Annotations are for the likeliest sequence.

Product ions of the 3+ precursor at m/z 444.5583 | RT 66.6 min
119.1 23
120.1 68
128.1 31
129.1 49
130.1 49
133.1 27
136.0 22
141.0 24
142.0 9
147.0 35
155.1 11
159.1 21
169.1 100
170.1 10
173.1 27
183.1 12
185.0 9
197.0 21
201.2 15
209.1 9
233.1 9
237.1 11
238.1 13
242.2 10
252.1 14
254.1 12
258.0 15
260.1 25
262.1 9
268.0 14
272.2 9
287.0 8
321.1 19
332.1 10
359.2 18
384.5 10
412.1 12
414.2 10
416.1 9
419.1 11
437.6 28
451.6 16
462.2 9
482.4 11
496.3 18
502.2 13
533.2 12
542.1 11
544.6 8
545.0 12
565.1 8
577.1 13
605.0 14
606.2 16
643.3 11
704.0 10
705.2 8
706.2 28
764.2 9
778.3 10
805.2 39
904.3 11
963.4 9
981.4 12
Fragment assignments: Imm-F 120.1, y1-H2O 129.1, y1-NH3 130.1, y1 147.0, b2 169.1, y2-H2O 242.2, y2 260.1, y3 359.2, b7²⁺ 419.1, y7²⁺ 482.4, y4 496.3, y8²⁺ 533.2, y7 963.4
Putative peptide: APVTC[Carbamidomethyl]C[Carbamidomethyl]FHVLK
Match confidence: 0.99
Not ruled out: n/a
PTMs: carbamidomethylation on C5 and carbamidomethylation on C6 | Molecular formula: C59H94N16O15S2 | Precursor mass error: +0.4 ppm | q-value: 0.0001 | Protein match: C-C motif chemokine 8 (Ccl8, Q9Z121) | Neutral mass: 1330.653 Da

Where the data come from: The sample material stems from Mus musculus. Protease used: trypsin. Fragment m/z values are accurate only to about 0.5.